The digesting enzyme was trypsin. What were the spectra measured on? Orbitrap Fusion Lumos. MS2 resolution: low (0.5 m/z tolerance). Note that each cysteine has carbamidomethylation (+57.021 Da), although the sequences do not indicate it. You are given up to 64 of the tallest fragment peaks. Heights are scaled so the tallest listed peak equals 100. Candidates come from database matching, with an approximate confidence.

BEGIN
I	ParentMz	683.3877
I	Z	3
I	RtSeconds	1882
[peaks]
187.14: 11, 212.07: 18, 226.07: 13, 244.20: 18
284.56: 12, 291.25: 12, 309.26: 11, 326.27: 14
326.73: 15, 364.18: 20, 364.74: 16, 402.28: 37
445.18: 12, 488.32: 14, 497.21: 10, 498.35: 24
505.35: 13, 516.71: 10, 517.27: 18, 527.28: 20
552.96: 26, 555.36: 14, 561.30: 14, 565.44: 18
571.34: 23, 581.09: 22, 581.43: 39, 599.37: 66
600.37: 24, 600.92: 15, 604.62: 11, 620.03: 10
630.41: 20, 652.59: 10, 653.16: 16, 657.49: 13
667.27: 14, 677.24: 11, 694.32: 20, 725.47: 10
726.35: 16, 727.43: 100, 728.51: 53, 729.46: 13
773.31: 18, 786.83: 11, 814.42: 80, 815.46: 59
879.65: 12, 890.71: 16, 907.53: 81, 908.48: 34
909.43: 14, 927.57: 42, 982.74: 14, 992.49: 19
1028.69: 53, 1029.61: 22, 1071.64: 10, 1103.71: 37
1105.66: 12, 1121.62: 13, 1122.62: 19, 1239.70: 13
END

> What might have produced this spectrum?
RDLLTPPNITISPLDVQR
Confidence: very high
Other contenders: none

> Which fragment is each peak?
[(727.43, "y6"), (907.53, "b8"), (814.42, "y7"), (599.37, "b5"), (1028.69, "y9"), (728.51, "y6+i"), (927.57, "y8"), (581.43, "b5-H2O"), (402.28, "y3"), (908.48, "b8+i"), (600.37, "b5+i"), (498.35, "b4"), (571.34, "y10(2+) or a5"), (1029.61, "y9+i"), (630.41, "y5"), (517.27, "y4"), (244.20, "a2"), (561.30, "b10(2+)"), (1121.62, "b10"), (725.47, "y13(2+)"), (652.59, "b12-H2O(2+)")]

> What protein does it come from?
Paf1 complex component (CHLRE_12g520250v5, A0A2K3D431), residues 149 to 166.

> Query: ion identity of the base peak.
The peak at m/z 727.43 is the ion y6, which here means the last 6 residues (PLDVQR), charge 1+.